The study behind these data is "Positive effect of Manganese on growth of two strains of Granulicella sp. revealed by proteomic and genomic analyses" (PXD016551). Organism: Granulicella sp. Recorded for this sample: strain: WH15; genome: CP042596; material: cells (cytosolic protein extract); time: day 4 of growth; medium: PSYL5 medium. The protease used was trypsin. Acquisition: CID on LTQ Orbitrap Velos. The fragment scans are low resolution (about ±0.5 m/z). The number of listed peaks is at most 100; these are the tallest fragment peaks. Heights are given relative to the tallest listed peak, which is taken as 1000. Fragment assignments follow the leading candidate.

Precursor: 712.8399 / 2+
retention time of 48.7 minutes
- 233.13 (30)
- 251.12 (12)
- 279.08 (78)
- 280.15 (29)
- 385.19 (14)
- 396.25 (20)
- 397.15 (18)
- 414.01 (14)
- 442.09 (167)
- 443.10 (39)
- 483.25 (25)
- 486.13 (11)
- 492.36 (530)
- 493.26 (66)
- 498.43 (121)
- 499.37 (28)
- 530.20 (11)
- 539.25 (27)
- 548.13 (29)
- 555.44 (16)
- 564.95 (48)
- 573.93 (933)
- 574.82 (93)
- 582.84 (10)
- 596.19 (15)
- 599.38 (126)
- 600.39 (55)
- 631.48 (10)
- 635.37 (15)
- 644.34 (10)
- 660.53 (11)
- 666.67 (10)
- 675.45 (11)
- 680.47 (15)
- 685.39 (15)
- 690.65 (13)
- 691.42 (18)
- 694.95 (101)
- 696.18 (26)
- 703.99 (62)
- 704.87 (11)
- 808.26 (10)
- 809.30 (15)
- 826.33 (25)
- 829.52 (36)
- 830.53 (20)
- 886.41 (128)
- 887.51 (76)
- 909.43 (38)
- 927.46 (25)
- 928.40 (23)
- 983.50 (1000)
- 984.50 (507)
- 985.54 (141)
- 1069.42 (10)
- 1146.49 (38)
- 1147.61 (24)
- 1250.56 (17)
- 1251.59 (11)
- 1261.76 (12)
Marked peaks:
b2: 279.08
b3: 442.09
b3 isotope: 443.10
y9-H2O²⁺: 483.25
y9²⁺: 492.36
y4: 498.43
y4 isotope: 499.37
b4: 539.25
y10-H2O²⁺: 564.95
y10²⁺: 573.93
y5: 599.38
y5 isotope: 600.39
precursor-H2O²⁺: 703.99
b7: 826.33
y7: 829.52
y7 isotope: 830.53
y8: 886.41
y8 isotope: 887.51
b8-H2O: 909.43
b8: 927.46
y9: 983.50
y9 isotope: 984.50
y10: 1146.49
y10 isotope: 1147.61
b11: 1250.56
b11 isotope: 1251.59
Candidates, best first:
* YDYPGDDTPIIR - 99%
Modified residues: none
Formula: C64H93N15O22
Theoretical neutral mass: 1423.6620 Da
Explained intensity: 83%
Cleavages seen: 7 of 11
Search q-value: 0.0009
From protein: Elongation factor Tu (tuf, A0A4Q0T720)
Stretches of unproven order: Y1-D2, P9-I11